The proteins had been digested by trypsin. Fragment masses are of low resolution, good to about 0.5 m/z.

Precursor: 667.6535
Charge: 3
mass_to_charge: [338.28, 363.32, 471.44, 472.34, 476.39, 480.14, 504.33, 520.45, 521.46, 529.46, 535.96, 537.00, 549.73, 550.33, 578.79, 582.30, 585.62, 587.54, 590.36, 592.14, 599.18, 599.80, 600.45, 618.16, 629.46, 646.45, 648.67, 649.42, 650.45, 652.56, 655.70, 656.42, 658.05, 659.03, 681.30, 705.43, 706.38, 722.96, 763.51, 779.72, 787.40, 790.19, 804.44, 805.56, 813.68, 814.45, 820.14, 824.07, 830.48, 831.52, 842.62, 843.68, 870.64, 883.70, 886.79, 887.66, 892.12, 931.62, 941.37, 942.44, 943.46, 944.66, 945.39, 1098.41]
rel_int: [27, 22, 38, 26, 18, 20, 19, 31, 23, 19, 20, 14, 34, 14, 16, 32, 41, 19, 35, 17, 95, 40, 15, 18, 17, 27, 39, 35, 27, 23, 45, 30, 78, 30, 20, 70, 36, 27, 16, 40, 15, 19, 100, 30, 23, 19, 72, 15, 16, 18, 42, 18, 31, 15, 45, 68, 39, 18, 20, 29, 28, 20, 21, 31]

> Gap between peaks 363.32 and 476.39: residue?
The residue matching the gap of 113.07 is leucine or isoleucine (L/I), residue mass 113.08.

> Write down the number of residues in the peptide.
The peptide has 18 residues.

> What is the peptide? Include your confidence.
AM[Oxidation]VADKGMDYVVDNITSR (fairly high, 95%)

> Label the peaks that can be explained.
{"y3": 363.32, "y4": 476.39, "y5": 590.36, "y6": 705.43, "y7": 804.44, "y15^2": 842.62, "y16^2": 892.12, "b5": 504.33, "b10": 1098.41, "b10^2": 549.73, "b11^2": 599.18, "b12^2": 648.67, "b14^2": 763.51, "b15^2": 820.14, "b16^2": 870.64, "y7-17": 787.40, "y7 isotope": 805.56}